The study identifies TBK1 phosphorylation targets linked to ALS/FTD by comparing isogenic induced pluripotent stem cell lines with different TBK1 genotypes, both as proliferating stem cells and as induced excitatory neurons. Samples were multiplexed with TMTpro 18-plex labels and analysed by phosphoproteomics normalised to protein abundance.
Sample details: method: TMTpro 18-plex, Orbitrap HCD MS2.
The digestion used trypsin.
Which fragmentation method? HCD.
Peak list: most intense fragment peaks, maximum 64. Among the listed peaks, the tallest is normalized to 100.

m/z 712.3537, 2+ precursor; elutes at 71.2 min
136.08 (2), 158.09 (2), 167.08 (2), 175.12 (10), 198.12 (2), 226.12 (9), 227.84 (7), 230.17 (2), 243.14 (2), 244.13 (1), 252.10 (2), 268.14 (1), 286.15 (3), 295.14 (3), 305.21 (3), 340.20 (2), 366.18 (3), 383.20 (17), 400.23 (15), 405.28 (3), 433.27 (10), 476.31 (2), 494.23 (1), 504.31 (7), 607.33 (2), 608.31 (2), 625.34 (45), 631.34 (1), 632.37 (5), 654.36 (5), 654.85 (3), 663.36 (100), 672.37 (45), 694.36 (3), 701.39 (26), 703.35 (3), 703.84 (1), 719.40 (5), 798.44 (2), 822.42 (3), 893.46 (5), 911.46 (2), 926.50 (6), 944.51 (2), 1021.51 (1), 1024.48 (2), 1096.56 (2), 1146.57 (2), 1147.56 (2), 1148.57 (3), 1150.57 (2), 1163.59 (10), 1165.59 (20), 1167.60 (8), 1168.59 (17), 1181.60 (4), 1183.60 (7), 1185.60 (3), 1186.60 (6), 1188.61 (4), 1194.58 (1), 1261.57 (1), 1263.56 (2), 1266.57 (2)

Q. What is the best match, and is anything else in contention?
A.
- (tmtpro)-QAQS(ph)PQPQR (confidence 99%)

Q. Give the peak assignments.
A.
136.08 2 unassigned
158.09 2 y1-NH3+
167.08 2 unassigned
175.12 10 y1+
198.12 2 int(PQ-CO)
226.12 9 int(PQ)
227.84 7 unassigned
230.17 2 unassigned
243.14 2 unassigned
244.13 1 unassigned
252.10 2 unassigned
268.14 1 unassigned
286.15 3 y2-NH3+
295.14 3 unassigned
305.21 3 cleaved tag
340.20 2 unassigned
366.18 3 unassigned
383.20 17 y3-NH3+
400.23 15 y3+
405.28 3 a1+
433.27 10 b1+
476.31 2 a2+
494.23 1 unassigned
504.31 7 b2+
607.33 2 unassigned
608.31 2 y5-NH3+
625.34 45 y5+
631.34 1 unassigned
632.37 5 b3+
654.36 5 unassigned
654.85 3 unassigned
663.36 100 prec-H3PO4++
672.37 45 unassigned
694.36 3 y6-H3PO4+
701.39 26 b4-H3PO4+
703.35 3 prec-H2O++
703.84 1 prec-NH3++
719.40 5 unassigned
798.44 2 b5-H3PO4+
822.42 3 y7-H3PO4+
893.46 5 y8-H3PO4+
911.46 2 unassigned
926.50 6 b6-H3PO4+
944.51 2 unassigned
1021.51 1 unassigned
1024.48 2 b6+
1096.56 2 unassigned
1146.57 2 unassigned
1147.56 2 unassigned
1148.57 3 unassigned
1150.57 2 unassigned
1163.59 10 unassigned
1165.59 20 unassigned
1167.60 8 unassigned
1168.59 17 unassigned
1181.60 4 unassigned
1183.60 7 unassigned
1185.60 3 unassigned
1186.60 6 unassigned
1188.61 4 unassigned
1194.58 1 unassigned
1261.57 1 unassigned
1263.56 2 unassigned
1266.57 2 unassigned

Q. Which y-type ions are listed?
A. y1, y3 and y5.

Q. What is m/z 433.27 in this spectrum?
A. m/z 433.27: b1+, the first residue (Q), charge 1+.